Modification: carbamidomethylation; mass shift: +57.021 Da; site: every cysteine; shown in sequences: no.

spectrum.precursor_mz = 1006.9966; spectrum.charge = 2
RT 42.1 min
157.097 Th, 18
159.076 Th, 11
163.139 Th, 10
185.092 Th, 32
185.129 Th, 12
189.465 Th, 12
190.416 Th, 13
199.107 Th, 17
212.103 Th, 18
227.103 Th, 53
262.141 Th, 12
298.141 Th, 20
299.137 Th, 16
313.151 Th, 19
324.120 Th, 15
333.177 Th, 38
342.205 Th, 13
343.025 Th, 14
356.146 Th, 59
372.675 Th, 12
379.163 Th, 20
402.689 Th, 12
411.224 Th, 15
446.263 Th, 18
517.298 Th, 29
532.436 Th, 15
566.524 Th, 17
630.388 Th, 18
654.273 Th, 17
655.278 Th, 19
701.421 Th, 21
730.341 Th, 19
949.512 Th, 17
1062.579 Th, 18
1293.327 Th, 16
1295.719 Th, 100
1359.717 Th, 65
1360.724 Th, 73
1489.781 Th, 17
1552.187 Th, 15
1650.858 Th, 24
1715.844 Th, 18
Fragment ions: [(262.14, "y2"), (333.18, "y3"), (446.26, "y4"), (517.30, "y5"), (630.39, "y6"), (701.42, "y7"), (949.51, "y9"), (1062.58, "y10"), (1359.72, "y13"), (185.09, "b2"), (299.14, "b3"), (654.27, "b6"), (1295.72, "y13-CH4SO"), (1650.86, "y16-CH4SO"), (379.16, "b4-NH3"), (157.10, "a2"), (298.14, "int(PEA)"), (356.15, "int(PEE)"), (411.22, "int(PEAL)"), (1360.72, "y13 13C")]
Top candidate: SPNPEEPEALTM[Oxidation]ALALADK [very high]
Molecular formula: C86H141N21O32S
Theoretical neutral mass: 2011.9772 Da
Intensity explained: 63%
Source protein: Phosphoglucomutase/phosphomannomutase alpha/beta/alpha domain I (Fjoh_0112, A5FNR5)
Stretches of unproven order: S1-P2, P4-E6, P7-A9, T11-M12, D18-K19

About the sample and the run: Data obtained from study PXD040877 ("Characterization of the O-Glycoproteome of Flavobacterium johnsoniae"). Source species: Flavobacterium johnsoniae UW101. For digestion, trypsin was used. The mass spectrometer used for acquisition was Orbitrap Fusion Lumos.